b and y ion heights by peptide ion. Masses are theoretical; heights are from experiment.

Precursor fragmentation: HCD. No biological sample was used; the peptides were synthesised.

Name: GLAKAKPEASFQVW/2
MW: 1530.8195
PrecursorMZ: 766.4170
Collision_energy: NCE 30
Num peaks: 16
171.113 37 b2
205.097 100 y1
242.150 18 b3
304.166 60 y2
370.245 14 b4
432.224 22 y3
441.282 41 b5
550.809 18 b11^2+
569.377 22 b6
614.838 91 b12^2+
664.372 33 b13^2+
795.472 11 b8
866.509 16 b9
953.541 14 b10
1100.610 21 b11
1228.668 39 b12

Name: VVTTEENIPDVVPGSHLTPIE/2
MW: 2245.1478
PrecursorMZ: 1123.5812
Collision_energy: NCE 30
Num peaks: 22
199.144 10 b2
261.145 3 y2
300.192 5 b3
358.197 17 y3
401.239 2 b4
459.245 4 y4
530.282 8 b5
659.325 11 b6
709.388 6 y6
773.368 28 b7
853.441 4 y8
886.452 49 b8
950.494 91 y9
1049.563 15 y10
1148.631 5 y11
1197.600 2 b11
1263.658 4 y12
1296.668 2 b12
1360.711 100 y13
1473.795 4 y14
1587.838 3 y15
1716.880 3 y16

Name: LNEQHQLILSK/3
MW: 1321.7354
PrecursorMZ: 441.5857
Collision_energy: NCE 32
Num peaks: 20
147.113 47 y1
228.134 15 b2
234.145 100 y2
347.229 54 y3
357.177 2 b3
375.680 6 b6^2+
419.761 20 y7^2+
432.222 3 b7^2+
460.313 21 y4
483.790 2 y8^2+
548.311 7 y9^2+
573.397 20 y5
605.333 36 y10^2+
622.294 3 b5
701.456 21 y6
750.353 31 b6
838.515 26 y7
863.437 25 b7
966.573 5 y8
976.521 10 b8

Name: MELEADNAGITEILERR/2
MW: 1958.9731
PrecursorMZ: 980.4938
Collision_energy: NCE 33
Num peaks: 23
175.119 17 y1
261.090 21 b2
331.220 16 y2
374.174 10 b3
503.217 6 b4
543.817 4 y9^2+
574.254 1 b5
579.336 6 y10^2+
636.357 100 y11^2+
686.431 6 y5
689.281 2 b6
693.870 5 y12^2+
729.389 19 y13^2+
793.910 3 y14^2+
850.452 25 y15^2+
874.361 1 b8
914.974 4 y16^2+
916.521 3 y7
931.383 1 b9
1086.627 3 y9
1157.664 1 y10
1271.707 3 y11
1386.734 1 y12

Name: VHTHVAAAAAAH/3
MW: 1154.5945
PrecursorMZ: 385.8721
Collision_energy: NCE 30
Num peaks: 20
156.077 100 y1
227.114 34 y2
237.135 21 b2
238.124 24 b4^2+
256.135 3 y6^2+
287.658 16 b5^2+
298.151 16 y3
323.177 19 b6^2+
338.182 22 b3
358.696 14 b7^2+
369.188 21 y4
394.214 12 b8^2+
409.717 4 y9^2+
429.733 5 b9^2+
440.225 23 y5
460.241 4 y10^2+
475.241 55 b4
511.262 25 y6
582.299 19 y7
681.368 5 y8

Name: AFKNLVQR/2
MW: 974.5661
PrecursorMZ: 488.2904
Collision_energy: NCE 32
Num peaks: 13
175.119 27 y1
219.113 5 b2
303.178 8 y2
347.208 1 b3
379.238 28 y6^2+
402.246 23 y3
452.772 11 y7^2+
461.251 7 b4
515.330 28 y4
574.335 3 b5
629.373 100 y5
757.468 52 y6
904.536 2 y7

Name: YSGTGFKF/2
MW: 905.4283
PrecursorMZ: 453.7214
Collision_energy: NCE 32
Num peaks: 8
166.086 50 y1
251.103 28 b2
294.181 85 y2
441.250 13 y3
498.271 23 y4
599.319 12 y5
656.340 62 y6
743.372 100 y7

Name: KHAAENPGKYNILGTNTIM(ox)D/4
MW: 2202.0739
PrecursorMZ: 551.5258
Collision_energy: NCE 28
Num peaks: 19
134.045 19 y1
266.161 5 b2
281.080 100 y2
326.164 5 b6^2+
337.198 4 b3
394.164 6 y3
403.201 4 b8^2+
532.283 5 b15^3+
537.278 5 b5
603.980 45 b17^3+
605.802 30 b11^2+
651.321 17 b6
662.344 67 b12^2+
718.886 23 b13^2+
747.397 13 b14^2+
767.324 6 y7
797.920 13 b15^2+
854.942 18 b16^2+
905.466 23 b17^2+